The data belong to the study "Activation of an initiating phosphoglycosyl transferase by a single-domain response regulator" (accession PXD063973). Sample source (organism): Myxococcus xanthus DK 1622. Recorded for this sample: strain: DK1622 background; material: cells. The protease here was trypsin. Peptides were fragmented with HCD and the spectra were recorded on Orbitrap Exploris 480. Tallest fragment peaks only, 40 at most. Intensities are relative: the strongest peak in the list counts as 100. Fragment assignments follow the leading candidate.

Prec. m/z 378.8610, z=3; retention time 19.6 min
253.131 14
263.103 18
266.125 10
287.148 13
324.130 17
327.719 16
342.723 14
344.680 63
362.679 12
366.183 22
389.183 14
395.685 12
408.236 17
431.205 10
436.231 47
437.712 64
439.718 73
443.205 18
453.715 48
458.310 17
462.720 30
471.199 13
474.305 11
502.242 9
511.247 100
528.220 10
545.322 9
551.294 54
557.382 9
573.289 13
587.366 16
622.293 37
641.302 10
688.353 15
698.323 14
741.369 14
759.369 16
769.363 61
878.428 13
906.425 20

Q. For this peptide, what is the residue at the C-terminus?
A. Proline, written P.

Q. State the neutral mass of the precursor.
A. Multiplying (m/z − 1.00728) by 3 gives a neutral mass of 1133.561 Da.

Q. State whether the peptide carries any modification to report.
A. No, nothing to report.

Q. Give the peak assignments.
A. y2 = 253.131 | y6 = 551.294 | y7 = 688.353 | y7++ = 344.680 | y9++ = 437.712 | y10++ = 511.247 | b6 = 641.302 | y10-H2O++ = 502.242 | AHG internal = 266.125 | DAH internal = 324.130 | FDAH internal = 471.199

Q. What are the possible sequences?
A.
1) LFDAHGLGAHP	99%

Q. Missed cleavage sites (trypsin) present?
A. It has none.

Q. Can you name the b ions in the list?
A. b6.

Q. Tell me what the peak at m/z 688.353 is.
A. Ion y7 is the peak at m/z 688.353: the last 7 residues (HGLGAHP), charge 1+.